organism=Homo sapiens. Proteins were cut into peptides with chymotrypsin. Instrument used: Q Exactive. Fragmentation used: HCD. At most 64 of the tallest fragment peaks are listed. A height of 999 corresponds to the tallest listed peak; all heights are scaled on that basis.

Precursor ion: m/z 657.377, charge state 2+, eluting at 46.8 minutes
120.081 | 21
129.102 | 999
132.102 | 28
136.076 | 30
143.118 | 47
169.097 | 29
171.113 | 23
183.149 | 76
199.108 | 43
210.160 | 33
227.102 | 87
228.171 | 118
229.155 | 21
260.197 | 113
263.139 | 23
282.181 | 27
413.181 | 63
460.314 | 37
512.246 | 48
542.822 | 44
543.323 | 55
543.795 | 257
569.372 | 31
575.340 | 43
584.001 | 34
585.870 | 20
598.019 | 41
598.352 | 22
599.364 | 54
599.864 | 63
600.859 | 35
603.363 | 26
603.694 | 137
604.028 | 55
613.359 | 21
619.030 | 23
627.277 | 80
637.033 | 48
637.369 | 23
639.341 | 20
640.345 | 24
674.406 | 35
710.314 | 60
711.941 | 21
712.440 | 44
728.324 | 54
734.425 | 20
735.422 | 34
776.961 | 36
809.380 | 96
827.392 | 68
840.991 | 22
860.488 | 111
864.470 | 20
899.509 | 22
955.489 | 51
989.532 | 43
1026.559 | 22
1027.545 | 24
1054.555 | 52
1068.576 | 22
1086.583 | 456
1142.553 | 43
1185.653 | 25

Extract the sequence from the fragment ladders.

The precursor m/z of 657.377 at charge 2+ translates to a neutral mass of 1312.739 Da.

Reading the y ions from the C-terminus, with water plus a proton (19.018) as the start:
y1 132.102: +113.084 = L/I
y2 260.197: +128.095 = K
y4 460.314: +200.117 = a gap consistent with L/I + S, or T + V
y5 575.340: +115.026 = D
y6 674.406: +99.066 = V
y7 860.488: +186.082 = W
y8 989.532: +129.044 = E
y9 1086.583: +97.051 = P
y10 1185.653: +99.070 = V
Gap between the last y ion and the whole peptide (MH+): 128.09 = K

b series | from N-terminus | start H+ (1.007):
b2 228.171: +227.164 = a gap consistent with K + V
b 640.345: +412.174 = a gap of unknown composition
b 955.489: +315.144 = a gap of unknown composition
b 1054.555: +99.066 = V
Step from the final b ion to the whole peptide (MH+ - H2O): 241.18 = a gap consistent with K + L/I

Joining the ladders at b 955.489 and y 460.314: 101.05 = T

The peptide that matches is KVPEWVDTVKL, with a calculated mass of 1312.739 Da. The ladders do not distinguish L from I.

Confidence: almost certain, 99%
Annotated peaks:
ion	m/z
y1	132.102
b2-H2O	210.160
b2	228.171
y2	260.197
internal-PEW	413.181
y4	460.314
y9++	543.795
y5	575.340
internal-PEWVD	627.277
b5	640.345
y6	674.406
internal-PEWVDT	728.324
y7	860.488
b8	955.489
y8	989.532
a9	1026.559
b9	1054.555
y9-H2O	1068.576
y9	1086.583
y10	1185.653